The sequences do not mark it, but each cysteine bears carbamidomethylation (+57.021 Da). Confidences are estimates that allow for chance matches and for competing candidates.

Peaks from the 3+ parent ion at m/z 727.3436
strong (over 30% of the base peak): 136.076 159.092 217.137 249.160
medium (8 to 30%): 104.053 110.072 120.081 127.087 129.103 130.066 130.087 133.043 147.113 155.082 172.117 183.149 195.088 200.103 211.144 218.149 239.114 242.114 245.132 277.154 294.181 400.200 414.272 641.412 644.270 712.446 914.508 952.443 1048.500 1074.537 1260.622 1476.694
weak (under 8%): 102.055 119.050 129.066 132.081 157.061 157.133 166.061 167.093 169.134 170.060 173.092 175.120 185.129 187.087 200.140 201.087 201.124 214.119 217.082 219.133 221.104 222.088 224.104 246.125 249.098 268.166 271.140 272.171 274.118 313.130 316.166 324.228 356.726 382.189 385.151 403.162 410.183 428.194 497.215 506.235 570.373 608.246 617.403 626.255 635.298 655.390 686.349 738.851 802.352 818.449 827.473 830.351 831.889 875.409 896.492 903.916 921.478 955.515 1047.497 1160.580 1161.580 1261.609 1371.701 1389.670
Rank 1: LYPGSWSEWCSDAARPVAK (99%)
Modifications: only the fixed ones
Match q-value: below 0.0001
Protein: Rhodanese-like protein (L490_1687, A0ABR4RC43)
Observed mass: 2179.009 Da
Stretches of unproven order: L1-Y2, P16-V17
Peaks accounted for: {"y1": 147.113, "y2": 218.149, "y4": 414.272, "y5": 570.373, "y6": 641.412, "y7": 712.446, "y7 2+": 356.726, "y8": 827.473, "y9": 914.508, "y10": 1074.537, "y11": 1260.622, "y12": 1389.670, "y13": 1476.694, "y13 2+": 738.851, "y14 2+": 831.889, "y15 2+": 875.409, "y16 2+": 903.916, "y17 2+": 952.443, "y17 3+": 635.298, "b2": 277.154, "y1-H2O": 129.103, "y1-NH3": 130.087, "y2-H2O": 200.140, "y2-NH3": 201.124, "y9-H2O": 896.492, "a2": 249.160, "int. PG-CO": 127.087, "int. PG": 155.082, "int. SE": 217.082, "int. PGS-H2O": 224.104, "int. PGS": 242.114, "int. SW-CO": 246.125, "int. PVA": 268.166, "int. SW": 274.118, "int. WSE-H2O": 385.151, "int. WSE": 403.162, "int. PGSW": 428.194, "int. PGSWSE": 644.270, "immonium E": 102.055, "immonium C(cam)": 133.043, "immonium Y": 136.076, "immonium W": 159.092}

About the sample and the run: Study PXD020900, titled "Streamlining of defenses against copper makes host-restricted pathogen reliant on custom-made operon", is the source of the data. The biological source of the sample is Bordetella bronchiseptica. Sample conditions: material: cells; medium: Stainer-Scholte medium. Cleavage enzyme: trypsin. The instrument was Q Exactive.